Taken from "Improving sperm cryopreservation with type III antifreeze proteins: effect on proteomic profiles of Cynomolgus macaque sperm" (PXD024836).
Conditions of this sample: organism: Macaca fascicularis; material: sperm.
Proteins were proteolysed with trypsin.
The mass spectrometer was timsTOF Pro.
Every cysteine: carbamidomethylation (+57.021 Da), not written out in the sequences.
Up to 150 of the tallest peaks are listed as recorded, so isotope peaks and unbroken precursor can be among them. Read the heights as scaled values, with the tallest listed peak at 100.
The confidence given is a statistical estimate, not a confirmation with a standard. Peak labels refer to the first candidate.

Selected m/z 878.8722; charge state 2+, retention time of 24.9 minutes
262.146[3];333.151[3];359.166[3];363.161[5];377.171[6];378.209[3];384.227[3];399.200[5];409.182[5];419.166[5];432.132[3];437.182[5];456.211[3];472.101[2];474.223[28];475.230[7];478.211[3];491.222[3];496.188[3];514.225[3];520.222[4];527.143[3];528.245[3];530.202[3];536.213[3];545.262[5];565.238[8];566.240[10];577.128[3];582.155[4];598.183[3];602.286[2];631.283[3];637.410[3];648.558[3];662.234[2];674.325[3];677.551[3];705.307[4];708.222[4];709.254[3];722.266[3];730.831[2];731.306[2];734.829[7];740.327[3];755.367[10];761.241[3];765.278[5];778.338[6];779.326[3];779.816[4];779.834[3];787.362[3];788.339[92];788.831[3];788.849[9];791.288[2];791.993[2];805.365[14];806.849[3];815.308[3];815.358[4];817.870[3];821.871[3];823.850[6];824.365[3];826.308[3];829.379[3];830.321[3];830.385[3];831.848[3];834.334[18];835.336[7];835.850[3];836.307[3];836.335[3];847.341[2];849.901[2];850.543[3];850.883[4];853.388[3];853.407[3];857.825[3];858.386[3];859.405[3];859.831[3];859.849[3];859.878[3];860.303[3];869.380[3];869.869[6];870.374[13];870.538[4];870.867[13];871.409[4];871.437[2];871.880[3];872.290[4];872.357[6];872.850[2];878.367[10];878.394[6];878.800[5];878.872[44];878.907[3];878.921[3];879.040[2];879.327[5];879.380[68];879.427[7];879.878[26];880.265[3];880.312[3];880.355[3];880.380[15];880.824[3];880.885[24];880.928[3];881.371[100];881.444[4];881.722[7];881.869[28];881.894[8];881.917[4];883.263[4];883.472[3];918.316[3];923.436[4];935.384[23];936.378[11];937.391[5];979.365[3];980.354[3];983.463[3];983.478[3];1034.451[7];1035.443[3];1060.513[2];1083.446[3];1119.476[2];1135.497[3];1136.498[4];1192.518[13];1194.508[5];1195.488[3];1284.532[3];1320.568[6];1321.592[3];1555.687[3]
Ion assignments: 262.15 y2; 377.17 y3; 474.22 y4; 545.26 y5; 834.33 y7; 935.38 y8; 1034.45 y9; 1135.50 y10; 1192.52 y11; 1320.57 y12; 437.18 b4; 565.24 b5; 923.44 b9; 1083.45 b10; 359.17 y3-H2O; 456.21 y4-H2O; 528.25 y5-NH3; 419.17 b4-H2O; 705.31 b7-H2O; 869.87 precursor-H2O^2; 870.37 precursor-NH3^2; 878.87 precursor^2; 333.15 internal FQG; 363.16 internal SFQ; 475.23 y4 13C; 835.34 y7 13C; 836.34 y7 13C2
Peptide: MASFQGTVTCEAPN[Deamidated]SR
Probability correct: 0.95
Error: -14.7 ppm | Matched intensity: 23% | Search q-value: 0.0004 | Measured neutral mass: 1755.730 Da